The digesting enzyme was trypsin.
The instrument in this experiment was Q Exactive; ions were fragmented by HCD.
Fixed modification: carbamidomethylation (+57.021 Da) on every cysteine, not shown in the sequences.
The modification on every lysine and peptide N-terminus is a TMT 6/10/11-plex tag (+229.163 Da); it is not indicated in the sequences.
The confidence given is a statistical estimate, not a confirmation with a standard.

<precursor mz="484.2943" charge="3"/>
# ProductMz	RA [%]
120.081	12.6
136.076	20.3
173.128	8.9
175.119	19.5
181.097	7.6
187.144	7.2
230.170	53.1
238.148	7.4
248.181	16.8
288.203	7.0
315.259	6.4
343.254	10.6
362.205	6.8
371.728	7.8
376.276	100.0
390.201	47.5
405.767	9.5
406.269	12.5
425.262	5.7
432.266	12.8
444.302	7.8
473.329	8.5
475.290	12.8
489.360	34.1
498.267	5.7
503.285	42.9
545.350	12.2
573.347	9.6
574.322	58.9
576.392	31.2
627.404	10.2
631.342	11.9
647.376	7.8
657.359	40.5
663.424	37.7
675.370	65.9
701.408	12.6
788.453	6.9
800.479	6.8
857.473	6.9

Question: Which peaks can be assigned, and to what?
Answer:
ion	m/z
whole tag	230.170
a1	362.205
y1	376.276
b1	390.201
a2	475.290
y2	489.360
b2	503.285
b3	574.322
y3	576.392
a4	647.376
b4-H2O	657.359
y4	663.424
b4	675.370
b5	788.453
b6-H2O	857.473

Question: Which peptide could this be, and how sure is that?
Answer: CLATLSSLK
Certainty: near certain, 99%

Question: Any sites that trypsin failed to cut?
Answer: Zero missed sites.